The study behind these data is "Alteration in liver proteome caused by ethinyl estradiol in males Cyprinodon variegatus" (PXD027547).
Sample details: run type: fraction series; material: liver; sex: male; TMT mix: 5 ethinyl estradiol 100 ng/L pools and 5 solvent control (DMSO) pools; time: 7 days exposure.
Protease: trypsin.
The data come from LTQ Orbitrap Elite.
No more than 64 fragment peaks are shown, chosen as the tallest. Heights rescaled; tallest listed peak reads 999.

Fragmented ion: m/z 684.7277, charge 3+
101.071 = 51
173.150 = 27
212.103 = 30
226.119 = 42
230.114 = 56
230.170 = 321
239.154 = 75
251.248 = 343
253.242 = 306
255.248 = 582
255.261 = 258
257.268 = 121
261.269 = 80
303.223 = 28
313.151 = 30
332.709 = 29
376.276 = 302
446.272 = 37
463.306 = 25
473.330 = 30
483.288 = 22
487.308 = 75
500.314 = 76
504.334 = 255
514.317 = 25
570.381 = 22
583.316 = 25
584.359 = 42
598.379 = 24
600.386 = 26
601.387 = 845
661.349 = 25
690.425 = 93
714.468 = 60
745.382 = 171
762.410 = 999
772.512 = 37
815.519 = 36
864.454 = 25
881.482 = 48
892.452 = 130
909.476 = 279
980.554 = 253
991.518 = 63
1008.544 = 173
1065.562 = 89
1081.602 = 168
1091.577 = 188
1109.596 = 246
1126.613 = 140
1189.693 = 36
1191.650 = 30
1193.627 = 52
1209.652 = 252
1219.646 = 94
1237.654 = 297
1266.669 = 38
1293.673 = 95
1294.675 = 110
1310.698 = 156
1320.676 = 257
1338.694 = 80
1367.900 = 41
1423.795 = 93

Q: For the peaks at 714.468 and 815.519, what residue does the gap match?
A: With a residue mass of 101.048, threonine (T) matches the gap of 101.051.

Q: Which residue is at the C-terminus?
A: Lysine, K.

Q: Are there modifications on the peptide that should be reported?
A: Yep: a TMT 6/10/11-plex tag on the N-terminus and a TMT 6/10/11-plex tag on K13.

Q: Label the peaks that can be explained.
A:
| m/z | ion |
|---|---|
| 376.276 | y1 +K[+229.1629] |
| 504.334 | y2 +Q |
| 601.387 | y3 +P |
| 714.468 | y4 +L |
| 815.519 | y5 +T |
| 500.314 | b2 +[+229.1629]-NR |
| 762.410 | b4 +FD |
| 909.476 | b5 +F |
| 1008.544 | b6 +V |
| 1109.596 | b7 +T |
| 1237.654 | b8 +Q |
| 1338.694 | b9 +T |
| 487.308 | y2-NH3 |
| 584.359 | y3-NH3 |
| 483.288 | b2-NH3 |
| 745.382 | b4-NH3 |
| 892.452 | b5-NH3 |
| 991.518 | b6-NH3 |
| 1091.577 | b7-H2O |
| 1219.646 | b8-H2O |
| 881.482 | a5 |
| 980.554 | a6 |
| 1081.602 | a7 |
| 1209.652 | a8 |
| 1310.698 | a9 |
| 212.103 | TQ-H2O internal |
| 226.119 | PQ internal |
| 230.114 | TQ internal |
| 101.071 | Imm-Q |
| 230.170 | cleaved tag |

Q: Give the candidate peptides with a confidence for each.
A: [+229.1629]-NRFDFVTQTLPQK[+229.1629]
Posterior probability: 99%